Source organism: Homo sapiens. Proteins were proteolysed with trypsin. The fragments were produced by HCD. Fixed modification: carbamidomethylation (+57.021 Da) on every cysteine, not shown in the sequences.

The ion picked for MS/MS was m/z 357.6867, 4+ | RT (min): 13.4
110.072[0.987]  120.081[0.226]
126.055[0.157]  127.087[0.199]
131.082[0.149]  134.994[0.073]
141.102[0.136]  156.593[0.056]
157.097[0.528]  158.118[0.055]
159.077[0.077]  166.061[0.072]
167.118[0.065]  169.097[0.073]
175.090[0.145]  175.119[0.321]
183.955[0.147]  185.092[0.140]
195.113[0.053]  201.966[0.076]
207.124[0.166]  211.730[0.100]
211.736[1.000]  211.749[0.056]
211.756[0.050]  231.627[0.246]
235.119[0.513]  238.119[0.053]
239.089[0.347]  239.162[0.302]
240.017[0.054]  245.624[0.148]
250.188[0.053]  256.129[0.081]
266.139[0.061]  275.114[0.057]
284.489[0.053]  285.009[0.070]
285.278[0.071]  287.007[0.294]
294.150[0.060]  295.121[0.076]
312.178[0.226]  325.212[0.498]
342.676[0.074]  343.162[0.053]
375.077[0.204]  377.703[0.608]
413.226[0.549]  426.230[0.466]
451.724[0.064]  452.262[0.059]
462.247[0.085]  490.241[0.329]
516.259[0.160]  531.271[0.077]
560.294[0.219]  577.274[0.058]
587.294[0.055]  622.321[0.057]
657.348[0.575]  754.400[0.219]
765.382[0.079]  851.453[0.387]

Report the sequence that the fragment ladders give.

With a charge of 4+, the precursor at m/z 357.6867 amounts to 1426.718 Da as a neutral molecule.

y series, reading in from the C-terminus, initial value water plus a proton (19.018):
y1 175.119: +156.101 = R
y2 312.178: +137.059 = H
y3 413.226: +101.048 = T
y4 560.294: +147.068 = F
y5 657.348: +97.054 = P
y6 754.400: +97.052 = P
y7 851.453: +97.053 = P
Remaining mass between the last y ion and MH+: 576.27 = an unassigned stretch

b fragments, read from the N-terminus, starting with one proton (1.007):
b2 185.092: +184.085 = a gap that may be P + S (this step gives no order)
b3 256.129: +71.037 = A
b4 343.162: +87.033 = S
b6 577.274: +234.112 = a gap that may be A + Y, or F + S, or H + P (this step gives no order)

Partial sequence: [gap 184.085]AS[gap 234.112]PPPFTHR.

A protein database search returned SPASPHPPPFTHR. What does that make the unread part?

- SP: calculated 184.085, observed 184.085
- PH: calculated 234.112, observed 234.112
Its calculated mass is 1426.711 Da, and the precursor gives 1426.718.

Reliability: secure
Labelled peaks: 110.07 is Imm-H, 120.08 is Imm-F, 131.08 is internal AS-CO, 141.10 is internal PA-CO, 156.59 is y2(2+), 157.10 is a2, 159.08 is internal AS, 167.12 is internal PP-CO, 169.10 is internal PA, 175.12 is y1, 185.09 is b2, 195.11 is internal PP, 207.12 is internal PH-CO, 235.12 is internal PH, 238.12 is b3-H2O, 256.13 is b3, 284.49 is y7(3+), 312.18 is y2, 343.16 is b4, 377.70 is y6(2+), 413.23 is y3, 426.23 is y7(2+), 490.24 is internal PASPH, 560.29 is y4, 577.27 is b6, 587.29 is internal PASPHP, 622.32 is y11(2+), 657.35 is y5, 754.40 is y6, 851.45 is y7